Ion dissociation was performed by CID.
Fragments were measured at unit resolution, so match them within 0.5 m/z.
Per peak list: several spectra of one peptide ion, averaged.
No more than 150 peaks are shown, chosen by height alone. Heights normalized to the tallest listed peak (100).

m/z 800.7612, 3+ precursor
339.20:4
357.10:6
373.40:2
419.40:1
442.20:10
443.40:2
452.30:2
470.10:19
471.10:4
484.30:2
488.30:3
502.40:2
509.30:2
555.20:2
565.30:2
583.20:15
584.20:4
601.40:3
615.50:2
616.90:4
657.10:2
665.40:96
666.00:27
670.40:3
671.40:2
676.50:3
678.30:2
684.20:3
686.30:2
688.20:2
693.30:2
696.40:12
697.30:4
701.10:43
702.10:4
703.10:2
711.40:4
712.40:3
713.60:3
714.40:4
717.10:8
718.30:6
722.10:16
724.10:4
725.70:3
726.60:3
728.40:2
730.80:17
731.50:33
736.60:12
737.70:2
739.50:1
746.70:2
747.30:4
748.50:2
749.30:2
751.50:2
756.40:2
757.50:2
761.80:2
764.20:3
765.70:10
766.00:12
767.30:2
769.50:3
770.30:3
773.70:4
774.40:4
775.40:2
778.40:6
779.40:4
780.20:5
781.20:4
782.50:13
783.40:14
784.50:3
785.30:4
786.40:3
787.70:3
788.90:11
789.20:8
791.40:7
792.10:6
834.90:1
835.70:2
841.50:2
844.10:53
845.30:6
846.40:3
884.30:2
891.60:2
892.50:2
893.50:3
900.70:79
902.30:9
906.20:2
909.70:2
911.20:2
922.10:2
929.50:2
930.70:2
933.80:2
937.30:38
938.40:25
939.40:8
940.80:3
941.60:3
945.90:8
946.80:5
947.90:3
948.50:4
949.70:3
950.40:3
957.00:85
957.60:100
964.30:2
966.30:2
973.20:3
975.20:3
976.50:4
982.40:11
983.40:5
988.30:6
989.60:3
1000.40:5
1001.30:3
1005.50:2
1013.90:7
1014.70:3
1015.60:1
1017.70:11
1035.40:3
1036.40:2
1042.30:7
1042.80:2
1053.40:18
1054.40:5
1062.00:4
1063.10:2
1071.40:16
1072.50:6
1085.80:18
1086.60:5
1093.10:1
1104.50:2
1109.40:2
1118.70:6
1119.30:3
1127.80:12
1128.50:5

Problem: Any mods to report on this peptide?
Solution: Yes, namely carbamidomethylation on C16.

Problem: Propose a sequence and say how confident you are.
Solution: ETSGIILSQAAPKEEC[+57.0215]ALEIIK - near certain, 99%

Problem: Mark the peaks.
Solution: 470.10: b5-H2O | 471.10: b5-H2O iso1 | 502.40: y4 | 583.20: b6-H2O | 584.20: b6-H2O iso1 | 601.40: b6 | 665.40: y11²⁺ | 696.40: b7-H2O | 697.30: b7-H2O iso1 | 701.10: y12²⁺ | 714.40: b7 | 736.60: y13²⁺ | 783.40: b8-H2O | 784.50: b8-H2O iso1 | 844.10: y15²⁺ | 900.70: y16²⁺ | 929.50: b9 | 957.00: y17²⁺ | 982.40: b10-H2O | 983.40: b10-H2O iso1 | 1071.40: b20²⁺ or b11 | 1085.80: y20²⁺ | 1127.80: b21²⁺